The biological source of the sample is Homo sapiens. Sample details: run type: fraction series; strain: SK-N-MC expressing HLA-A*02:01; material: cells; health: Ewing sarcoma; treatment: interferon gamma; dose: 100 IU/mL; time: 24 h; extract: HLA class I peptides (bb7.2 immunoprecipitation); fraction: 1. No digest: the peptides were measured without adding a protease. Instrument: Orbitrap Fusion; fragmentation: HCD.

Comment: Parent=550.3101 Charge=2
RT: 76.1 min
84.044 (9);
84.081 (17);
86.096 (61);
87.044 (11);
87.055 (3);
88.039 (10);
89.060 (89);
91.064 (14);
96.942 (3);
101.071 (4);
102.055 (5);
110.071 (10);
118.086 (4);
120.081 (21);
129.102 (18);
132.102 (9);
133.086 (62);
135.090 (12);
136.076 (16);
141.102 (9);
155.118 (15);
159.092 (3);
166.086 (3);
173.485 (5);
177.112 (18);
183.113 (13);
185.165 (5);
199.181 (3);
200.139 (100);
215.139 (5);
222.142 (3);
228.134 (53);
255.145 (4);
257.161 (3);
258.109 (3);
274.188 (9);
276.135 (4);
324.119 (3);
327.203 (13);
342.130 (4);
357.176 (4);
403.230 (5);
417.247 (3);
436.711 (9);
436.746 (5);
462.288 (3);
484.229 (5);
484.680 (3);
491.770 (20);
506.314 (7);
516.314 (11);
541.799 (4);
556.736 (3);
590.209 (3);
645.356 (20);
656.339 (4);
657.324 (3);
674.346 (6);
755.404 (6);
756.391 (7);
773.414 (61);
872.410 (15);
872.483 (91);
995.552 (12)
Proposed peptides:
1. NIVQELERV | near certain, 99%
Mods: none | Chemical formula: C47H82N14O16 | Monoisotopic mass: 1098.6033 Da | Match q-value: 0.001 | Organism: Homo sapiens | Precursor neutral mass: 1098.606 Da
Assigned peaks: immonium E-H2O at 84.044, immonium L/I at 86.096, a1 at 87.055, immonium Q at 101.071, immonium E at 102.055, y1 at 118.086, a2 at 200.139, b2 at 228.134, y2-NH3 at 257.161, internal QE at 258.109, y2 at 274.188, b3 at 327.203, internal VQE at 357.176, y3 at 403.230, y7++ at 436.746, b8++ at 491.770, y4 at 516.314, parent-NH3++ at 541.799, y5 at 645.356, y6-H2O at 755.404, y6-NH3 at 756.391, y6 at 773.414, y7 at 872.483